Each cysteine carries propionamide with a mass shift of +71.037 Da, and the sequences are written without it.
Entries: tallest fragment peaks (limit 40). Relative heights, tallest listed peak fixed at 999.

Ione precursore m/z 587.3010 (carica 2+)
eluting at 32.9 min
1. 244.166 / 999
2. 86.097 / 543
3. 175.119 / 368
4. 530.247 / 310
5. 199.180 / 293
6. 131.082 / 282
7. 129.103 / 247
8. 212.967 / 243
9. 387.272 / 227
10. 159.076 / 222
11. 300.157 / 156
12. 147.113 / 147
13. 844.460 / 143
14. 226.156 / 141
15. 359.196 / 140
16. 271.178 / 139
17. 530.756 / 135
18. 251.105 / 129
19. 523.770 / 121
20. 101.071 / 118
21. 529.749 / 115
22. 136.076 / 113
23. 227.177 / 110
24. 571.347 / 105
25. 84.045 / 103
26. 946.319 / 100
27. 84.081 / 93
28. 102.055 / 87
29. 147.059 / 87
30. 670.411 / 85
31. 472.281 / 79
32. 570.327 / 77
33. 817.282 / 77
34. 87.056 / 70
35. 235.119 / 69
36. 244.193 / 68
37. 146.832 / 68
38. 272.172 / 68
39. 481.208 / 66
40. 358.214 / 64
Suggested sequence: SAGNCVVLDPK
How sure: almost certain
PTMs: only the fixed ones; Elemental formula: C49H84N14O17S; Monoisotopic mass: 1172.5860 Da; Precursor mass error: +1.3 ppm; Bond coverage: 8 of 10; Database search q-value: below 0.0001; Neutral mass: 1172.587 Da
Identified fragments: immonium K-NH3 at 84.081, immonium L/I at 86.097, immonium N at 87.056, y1-H2O at 129.103, a2 at 131.082, y1 at 147.113, b2 at 159.076, y2-H2O at 226.156, y2 at 244.166, y3 at 359.196, y4 at 472.281, y5 at 571.347, y6 at 670.411, y7 at 844.460

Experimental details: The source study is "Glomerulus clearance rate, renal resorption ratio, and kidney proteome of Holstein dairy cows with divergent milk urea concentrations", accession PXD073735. Taxon: Bos taurus. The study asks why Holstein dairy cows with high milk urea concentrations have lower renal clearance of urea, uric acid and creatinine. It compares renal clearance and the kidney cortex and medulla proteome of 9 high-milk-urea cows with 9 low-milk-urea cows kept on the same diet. Enzyme used for proteolysis: trypsin. Instrument = Q Exactive HF.